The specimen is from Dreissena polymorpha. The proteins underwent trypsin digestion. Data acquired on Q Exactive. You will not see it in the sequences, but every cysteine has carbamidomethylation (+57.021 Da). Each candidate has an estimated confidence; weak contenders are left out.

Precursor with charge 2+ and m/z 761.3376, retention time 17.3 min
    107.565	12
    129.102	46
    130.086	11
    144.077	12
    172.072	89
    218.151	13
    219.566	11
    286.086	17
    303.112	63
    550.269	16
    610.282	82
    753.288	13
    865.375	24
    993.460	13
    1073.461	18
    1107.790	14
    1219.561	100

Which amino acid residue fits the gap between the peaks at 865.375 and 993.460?
Gap of 128.085 observed, consistent with residue mass 128.095 for lysine (K).

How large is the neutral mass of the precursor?
1520.661 Da, obtained as 2 × (m/z − 1.00728).

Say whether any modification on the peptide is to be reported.
No, nothing to report.

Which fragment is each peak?
y1-H2O+ = 129.102, y1-NH3+ = 130.086, a2+ = 144.077, b2+ = 172.072, y2+ = 218.151, b3-NH3+ = 286.086, b3+ = 303.112, y5+ = 550.269, y11++ = 610.282, y8+ = 865.375, y9+ = 993.460, b10+ = 1073.461, y11+ = 1219.561

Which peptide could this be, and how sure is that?
NGMPEKDAETCAAK
P(correct): 0.99